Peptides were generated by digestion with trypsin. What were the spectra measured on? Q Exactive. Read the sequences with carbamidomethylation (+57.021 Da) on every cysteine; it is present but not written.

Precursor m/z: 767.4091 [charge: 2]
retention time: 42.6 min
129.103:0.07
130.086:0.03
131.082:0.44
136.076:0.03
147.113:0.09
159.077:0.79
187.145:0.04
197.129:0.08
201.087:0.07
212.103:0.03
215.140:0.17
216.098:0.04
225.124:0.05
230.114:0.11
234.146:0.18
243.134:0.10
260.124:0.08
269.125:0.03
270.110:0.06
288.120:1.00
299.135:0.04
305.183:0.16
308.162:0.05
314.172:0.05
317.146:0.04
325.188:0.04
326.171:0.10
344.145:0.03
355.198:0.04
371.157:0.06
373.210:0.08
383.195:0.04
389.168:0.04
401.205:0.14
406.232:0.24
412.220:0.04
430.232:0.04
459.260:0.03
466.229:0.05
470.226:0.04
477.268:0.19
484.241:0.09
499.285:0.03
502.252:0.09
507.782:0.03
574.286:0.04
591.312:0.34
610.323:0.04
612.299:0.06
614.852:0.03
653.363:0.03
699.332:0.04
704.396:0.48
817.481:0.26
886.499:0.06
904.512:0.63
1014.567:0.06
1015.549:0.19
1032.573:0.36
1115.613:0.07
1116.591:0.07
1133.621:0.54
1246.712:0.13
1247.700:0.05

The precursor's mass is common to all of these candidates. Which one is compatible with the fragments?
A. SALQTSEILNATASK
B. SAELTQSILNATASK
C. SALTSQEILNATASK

Pick B, SAELTQSILNATASK.

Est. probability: 99%
Peak labels: {"y1-H2O+": 129.103, "y1-NH3+": 130.086, "a2+": 131.082, "y1+": 147.113, "b2+": 159.077, "int. LT-CO": 187.145, "int. LT-H2O": 197.129, "int. AE": 201.087, "int. TQ-H2O": 212.103, "int. LT": 215.140, "int. QS": 216.098, "int. EL-H2O": 225.124, "int. TQ": 230.114, "y2+": 234.146, "int. EL": 243.134, "a3+": 260.124, "b3-H2O+": 270.110, "b3+": 288.120, "int. TQS-H2O": 299.135, "y3+": 305.183, "int. AEL": 314.172, "int. TQS": 317.146, "a4+": 373.210, "b4-H2O+": 383.195, "b4+": 401.205, "y4+": 406.232, "int. LTQS": 430.232, "y5-H2O+": 459.260, "y5+": 477.268, "b5-H2O+": 484.241, "b5+": 502.252, "y10-H2O++": 507.782, "y6-NH3+": 574.286, "y6+": 591.312, "b6-H2O+": 612.299, "y12-H2O++": 614.852, "b7-H2O+": 699.332, "y7+": 704.396, "y8+": 817.481, "y9-H2O+": 886.499, "y9+": 904.512, "y10-H2O+": 1014.567, "y10-NH3+": 1015.549, "y10+": 1032.573, "y11-H2O+": 1115.613, "y11-NH3+": 1116.591, "y11+": 1133.621, "y12+": 1246.712}